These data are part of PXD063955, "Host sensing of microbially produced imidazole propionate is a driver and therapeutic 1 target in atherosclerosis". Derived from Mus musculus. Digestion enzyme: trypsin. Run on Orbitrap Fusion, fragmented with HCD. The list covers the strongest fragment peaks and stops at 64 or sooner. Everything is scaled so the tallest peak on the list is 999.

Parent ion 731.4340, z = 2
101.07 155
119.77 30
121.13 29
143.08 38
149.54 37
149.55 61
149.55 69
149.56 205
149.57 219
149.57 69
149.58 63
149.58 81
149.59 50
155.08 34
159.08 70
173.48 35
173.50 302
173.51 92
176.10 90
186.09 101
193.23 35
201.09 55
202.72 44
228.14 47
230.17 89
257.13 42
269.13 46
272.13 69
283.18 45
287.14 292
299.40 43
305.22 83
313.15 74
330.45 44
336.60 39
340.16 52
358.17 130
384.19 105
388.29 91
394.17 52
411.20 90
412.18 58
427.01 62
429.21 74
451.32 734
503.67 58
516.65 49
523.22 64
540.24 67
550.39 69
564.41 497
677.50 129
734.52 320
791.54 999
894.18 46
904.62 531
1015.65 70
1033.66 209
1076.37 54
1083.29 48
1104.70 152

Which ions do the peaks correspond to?
y1+ +K[+304.2071]	451.32
y2+ +L	564.41
y3+ +L	677.50
y4+ +G	734.52
y5+ +G	791.54
y6+ +L	904.62
y7+ +E	1033.66
y8+ +A	1104.70
b2+ +TG	159.08
b3+ +Q	287.14
b4+ +A	358.17
b5+ +A	429.21
y7-H2O+	1015.65
b3-H2O+	269.13
b4-H2O+	340.16
b5-H2O+	411.20
b5-NH3+	412.18
b6-H2O+	540.24
internal AA	143.08
internal GQ	186.09
internal AE	201.09
internal LGG	228.14
internal GQA	257.13
internal AAE	272.13
immonium Q	101.07
whole tag	305.22

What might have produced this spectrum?
TGQAAELGGLLK[+304.2071]
Probability correct: 99%

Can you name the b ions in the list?
b2, b3, b4 and b5.

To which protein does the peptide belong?
26S proteasome non-ATPase regulatory subunit 11 (Psmd11, Q8BG32), residues 60 to 71.

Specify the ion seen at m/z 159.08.
What appears at m/z 159.08 is b2+, namely the first 2 residues (TG), charge 1+.

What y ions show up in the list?
y1, y2, y3, y4, y5, y6, y7 and y8.